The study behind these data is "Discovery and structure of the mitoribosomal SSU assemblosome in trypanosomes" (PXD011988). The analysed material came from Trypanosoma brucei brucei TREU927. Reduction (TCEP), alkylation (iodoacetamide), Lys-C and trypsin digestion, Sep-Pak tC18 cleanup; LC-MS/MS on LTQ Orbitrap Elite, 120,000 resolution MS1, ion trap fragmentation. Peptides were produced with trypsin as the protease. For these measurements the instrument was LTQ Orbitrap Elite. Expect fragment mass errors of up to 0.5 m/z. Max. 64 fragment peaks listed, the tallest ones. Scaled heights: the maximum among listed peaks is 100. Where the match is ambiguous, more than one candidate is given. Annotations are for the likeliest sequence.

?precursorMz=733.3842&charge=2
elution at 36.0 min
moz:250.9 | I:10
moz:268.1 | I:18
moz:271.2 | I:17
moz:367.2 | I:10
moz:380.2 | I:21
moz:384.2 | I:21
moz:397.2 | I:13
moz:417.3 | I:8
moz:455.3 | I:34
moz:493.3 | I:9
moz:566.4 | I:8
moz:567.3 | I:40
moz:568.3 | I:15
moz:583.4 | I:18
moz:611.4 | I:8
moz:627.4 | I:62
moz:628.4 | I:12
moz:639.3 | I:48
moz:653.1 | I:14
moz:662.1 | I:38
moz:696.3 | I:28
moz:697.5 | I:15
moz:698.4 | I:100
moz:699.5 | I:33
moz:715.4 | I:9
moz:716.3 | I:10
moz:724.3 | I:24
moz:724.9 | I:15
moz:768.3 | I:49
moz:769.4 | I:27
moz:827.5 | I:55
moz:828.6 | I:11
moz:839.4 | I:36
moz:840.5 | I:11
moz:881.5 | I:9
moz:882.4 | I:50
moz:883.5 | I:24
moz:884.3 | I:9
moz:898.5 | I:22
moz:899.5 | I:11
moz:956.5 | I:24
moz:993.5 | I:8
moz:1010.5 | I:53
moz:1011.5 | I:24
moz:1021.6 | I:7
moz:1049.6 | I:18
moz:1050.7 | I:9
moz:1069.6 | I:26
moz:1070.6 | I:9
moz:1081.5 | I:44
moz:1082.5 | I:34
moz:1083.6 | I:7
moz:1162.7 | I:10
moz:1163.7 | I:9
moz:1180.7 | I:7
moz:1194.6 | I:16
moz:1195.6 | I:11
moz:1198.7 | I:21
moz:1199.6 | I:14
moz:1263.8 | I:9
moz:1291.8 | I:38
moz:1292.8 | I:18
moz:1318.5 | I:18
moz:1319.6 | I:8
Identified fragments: 417.3 = y3+; 627.4 = y5+; 698.4 = y6+; 827.5 = y7+; 956.5 = y8+; 1069.6 = y9+; 1198.7 = y10+; 268.1 = b2+; 397.2 = b3+; 639.3 = b5+; 768.3 = b6+; 839.4 = b7+; 1049.6 = b9+; 1162.7 = b10+; 1291.8 = b11+; 1180.7 = y10-H2O+; 380.2 = b3-NH3+; 493.3 = b4-NH3+; 611.4 = a5+; 1021.6 = a9+; 724.3 = prec-H2O++; 628.4 = y5+ iso1; 699.5 = y6+ iso1; 769.4 = b6+ iso1; 828.6 = y7+ iso1; 840.5 = b7+ iso1; 1050.7 = b9+ iso1; 1070.6 = y9+ iso1; 1163.7 = b10+ iso1; 1199.6 = y10+ iso1; 1292.8 = b11+ iso1
Likeliest peptide: (pyro)-QRELEEAPLIER 99%
Theoretical neutral mass: 1464.7573 Da
Error: -2.3 ppm
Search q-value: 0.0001
Taxon: Trypanosoma brucei
Neutral mass: 1464.754 Da